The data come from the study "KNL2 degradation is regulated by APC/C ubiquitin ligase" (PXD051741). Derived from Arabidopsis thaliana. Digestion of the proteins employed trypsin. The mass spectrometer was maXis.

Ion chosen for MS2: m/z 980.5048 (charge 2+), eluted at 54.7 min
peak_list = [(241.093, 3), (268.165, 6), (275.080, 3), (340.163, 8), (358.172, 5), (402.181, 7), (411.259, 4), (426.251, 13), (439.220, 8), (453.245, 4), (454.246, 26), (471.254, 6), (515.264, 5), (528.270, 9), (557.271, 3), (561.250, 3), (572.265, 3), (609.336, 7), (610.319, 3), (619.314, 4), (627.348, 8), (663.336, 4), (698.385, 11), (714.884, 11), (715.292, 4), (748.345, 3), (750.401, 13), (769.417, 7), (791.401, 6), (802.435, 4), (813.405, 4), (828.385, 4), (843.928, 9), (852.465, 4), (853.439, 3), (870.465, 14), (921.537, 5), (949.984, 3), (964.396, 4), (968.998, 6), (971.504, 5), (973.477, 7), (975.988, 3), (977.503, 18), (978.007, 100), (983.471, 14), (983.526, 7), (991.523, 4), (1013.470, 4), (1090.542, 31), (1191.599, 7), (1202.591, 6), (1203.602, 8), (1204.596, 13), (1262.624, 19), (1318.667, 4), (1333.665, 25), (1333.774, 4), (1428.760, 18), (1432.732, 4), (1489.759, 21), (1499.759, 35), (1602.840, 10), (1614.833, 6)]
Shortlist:
#1 NGSVIGVAATPQDVDFLEK | 90%
Modifications: none
Elemental formula: C86H138N22O30
Mass error: +0.1 ppm
Intensity explained: 36%
Bond coverage: 8 of 18
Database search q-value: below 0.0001
Precursor neutral mass: 1958.995 Da
Residues whose order the peaks leave open: N1-V4, P11-D13, V14-K19
Peak annotations: 750.401 [y6] | 1090.542 [y9] | 1191.599 [y10] | 1262.624 [y11] | 1333.665 [y12] | 1432.732 [y13] | 1489.759 [y14] | 1602.840 [y15] | 358.172 [b4] | 471.254 [b5] | 528.270 [b6] | 627.348 [b7] | 698.385 [b8] | 769.417 [b9] | 870.465 [b10] | 241.093 [b3-H2O] | 340.163 [b4-H2O] | 453.245 [b5-H2O] | 609.336 [b7-H2O] | 610.319 [b7-NH3] | 852.465 [b10-H2O] | 853.439 [b10-NH3] | 971.504 [prec-H2O^2]